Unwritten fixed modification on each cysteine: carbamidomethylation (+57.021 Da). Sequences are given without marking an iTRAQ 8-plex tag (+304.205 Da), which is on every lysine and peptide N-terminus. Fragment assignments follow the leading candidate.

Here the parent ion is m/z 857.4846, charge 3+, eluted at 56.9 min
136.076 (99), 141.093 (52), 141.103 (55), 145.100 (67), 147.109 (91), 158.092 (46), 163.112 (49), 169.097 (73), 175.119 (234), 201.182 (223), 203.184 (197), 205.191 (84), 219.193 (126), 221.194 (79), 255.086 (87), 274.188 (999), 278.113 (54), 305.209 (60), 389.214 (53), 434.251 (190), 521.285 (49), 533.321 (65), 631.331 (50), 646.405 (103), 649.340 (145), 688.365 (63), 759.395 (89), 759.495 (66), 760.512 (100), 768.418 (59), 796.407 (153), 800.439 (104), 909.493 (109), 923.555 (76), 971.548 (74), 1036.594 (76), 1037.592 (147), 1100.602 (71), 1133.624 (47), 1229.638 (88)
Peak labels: 175.119: y1 +R | 274.188: y2 +V | 389.214: y3 +D | 688.365: y6 +AVE | 759.395: y7 +A | 971.548: y9 +LV | 1100.602: y10 +E | 1229.638: y11 +E | 434.251: b1 +E | 521.285: b2 +S | 649.340: b3 +Q | 796.407: b4 +F | 909.493: b5 +L | 800.439: b8^2 +KEE | 158.092: y1-NH3 | 631.331: b3-H2O | 768.418: a4 | 305.209: cleaved tag
Peptide: ESQFLKEELVAAVEDVR
Probability correct: 0.90
Other candidates: none
Mods: only the fixed ones; Molecular formula: C100[13C]14H188N28[15N]2O36; Monoisotopic mass: 2569.4213 Da; Precursor mass error: +4.2 ppm; Bonds covered: 13 of 16; Stretches of unproven order: L9-V10, A12-E14

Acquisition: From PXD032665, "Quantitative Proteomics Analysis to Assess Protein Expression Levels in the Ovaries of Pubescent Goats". The sample was obtained from Capra hircus. The study compares ovarian protein abundance between prepubertal and pubertal goats of an indigenous breed to find proteins linked to puberty onset. Left ovaries from three prepubertal and three pubertal goats were labelled with iTRAQ, pooled and analysed together by LC-MS/MS. Recorded for this sample: strain: Anhui white goat; material: ovary; itraq mix: prepubertal and pubertal ovaries. Cleaved with trypsin. The instrument in this experiment was Q Exactive HF.